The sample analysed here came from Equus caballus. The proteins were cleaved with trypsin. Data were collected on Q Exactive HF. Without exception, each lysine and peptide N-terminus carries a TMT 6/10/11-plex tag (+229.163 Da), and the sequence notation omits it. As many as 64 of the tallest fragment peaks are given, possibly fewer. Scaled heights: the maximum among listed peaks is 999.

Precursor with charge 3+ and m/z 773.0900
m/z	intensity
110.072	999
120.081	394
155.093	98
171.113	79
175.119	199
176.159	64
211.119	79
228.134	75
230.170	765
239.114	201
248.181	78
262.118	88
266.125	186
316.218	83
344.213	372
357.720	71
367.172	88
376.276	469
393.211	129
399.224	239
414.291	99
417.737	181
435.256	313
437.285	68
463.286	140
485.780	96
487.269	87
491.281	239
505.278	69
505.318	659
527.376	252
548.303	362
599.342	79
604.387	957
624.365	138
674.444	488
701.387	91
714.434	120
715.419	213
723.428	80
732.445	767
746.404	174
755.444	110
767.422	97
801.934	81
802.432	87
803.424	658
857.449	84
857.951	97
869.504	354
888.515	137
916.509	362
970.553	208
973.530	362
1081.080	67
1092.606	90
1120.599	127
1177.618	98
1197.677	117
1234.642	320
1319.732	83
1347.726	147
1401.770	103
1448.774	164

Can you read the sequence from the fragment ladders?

For the precursor at m/z 773.0900 in charge state 3+, the neutral mass is 2316.248 Da.

y ions, from the C-terminus, starting at water plus a proton (19.018):
y1 376.276: +357.258 = K(+229.16)
y2 505.318: +129.042 = E
y3 604.387: +99.069 = V
y4 732.445: +128.058 = Q
y5 869.504: +137.059 = H
y6 970.553: +101.049 = T
y? 1197.677: +227.124 = maybe A + R, or L/I + N, or Q + V; order not shown
y? 1401.770: +204.093 = maybe F + G; order not shown
Spacing between the final y ion and MH+: 915.49 = a gap, left open

b series, reading in from the N-terminus, initial value a proton (1.007):
b1 344.213: +343.206 = N with the terminal +229.16
b2 491.281: +147.068 = F
b3 548.303: +57.022 = G
b5 746.404: +198.101 = maybe P + T; order not shown
b6 803.424: +57.020 = G
b7 916.509: +113.085 = L/I
b8 973.530: +57.021 = G
b9 1120.599: +147.069 = F
b10 1177.618: +57.019 = G
b11 1234.642: +57.024 = G
b12 1347.726: +113.084 = L/I
b13 1448.774: +101.048 = T

Putting the steps together: NFG(198.101 Da)GLGFGGLTHQVEK. This is not a full sequence. L is written for L/I.

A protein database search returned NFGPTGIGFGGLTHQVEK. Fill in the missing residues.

- PT: calculated 198.100, observed 198.101
Its calculated mass is 2316.263 Da, and the precursor gives 2316.248.

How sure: almost certain, 99%
Annotation: y1 376.276, y2 505.318, y3 604.387, y4 732.445, y5 869.504, y5++ 435.256, y6 970.553, y6++ 485.780, y9 1197.677, y9++ 599.342, y11 1401.770, y11++ 701.387, b1 344.213, b2 491.281, b3 548.303, b5 746.404, b6 803.424, b7 916.509, b8 973.530, b9 1120.599, b10 1177.618, b11 1234.642, b12 1347.726, b13 1448.774, b15++ 857.449, y4-H2O 714.434, y4-NH3 715.419, y4-H2O++ 357.720, a1 316.218, a2 463.286, a7 888.515, a9 1092.606, a12 1319.732, p-NH3+++ 767.422, GI internal 171.113, TH-CO internal 211.119, QV internal 228.134, TH internal 239.114, GFG internal 262.118, HQ internal 266.125, THQ internal 367.172, imm H 110.072, imm F 120.081, whole tag 230.170, b15++ 13C 857.951